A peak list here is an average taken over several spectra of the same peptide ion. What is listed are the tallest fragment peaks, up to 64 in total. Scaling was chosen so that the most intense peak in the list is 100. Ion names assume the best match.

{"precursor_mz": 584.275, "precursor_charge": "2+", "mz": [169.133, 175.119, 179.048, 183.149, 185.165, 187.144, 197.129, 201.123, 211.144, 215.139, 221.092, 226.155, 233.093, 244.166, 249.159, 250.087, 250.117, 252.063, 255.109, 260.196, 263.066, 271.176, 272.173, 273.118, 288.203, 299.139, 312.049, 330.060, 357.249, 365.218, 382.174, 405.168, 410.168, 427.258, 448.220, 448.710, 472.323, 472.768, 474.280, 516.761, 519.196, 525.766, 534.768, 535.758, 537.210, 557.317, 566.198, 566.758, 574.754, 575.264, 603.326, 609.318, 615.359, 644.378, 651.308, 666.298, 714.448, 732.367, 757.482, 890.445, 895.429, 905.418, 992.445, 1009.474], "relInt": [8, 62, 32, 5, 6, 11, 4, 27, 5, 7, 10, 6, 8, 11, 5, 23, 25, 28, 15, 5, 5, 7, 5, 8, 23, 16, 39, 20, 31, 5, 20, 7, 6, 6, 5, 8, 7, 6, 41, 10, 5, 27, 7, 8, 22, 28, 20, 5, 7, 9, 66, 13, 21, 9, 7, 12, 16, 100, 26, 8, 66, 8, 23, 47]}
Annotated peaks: 732.367 -> y5 | 895.429 -> y6 | 603.326 -> y4 | 175.119 -> y1 | 1009.474 -> y7 | 474.280 -> y3 | 992.445 -> y7-NH3 | 288.203 -> y2 | 255.109 -> b3-H2O | 575.264 -> precursor-H2O²⁺ | 273.118 -> b3 | 271.176 -> y2-NH3 | 448.220 -> y6²⁺
Call: GTNYEEWLR
Confidence in the match: near certain, 99%
Mods: none | Calculated monoisotopic mass: 1166.5356 Da | Explained intensity: 41% | Bond coverage: 7 of 8 | From protein: L-cystine-binding protein TcyJ (tcyJ, P0AEM9) | Location: 157-165 | Residues the ladder does not order: G1-T2

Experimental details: Organism of origin: Escherichia coli. How were the ions fragmented? By HCD.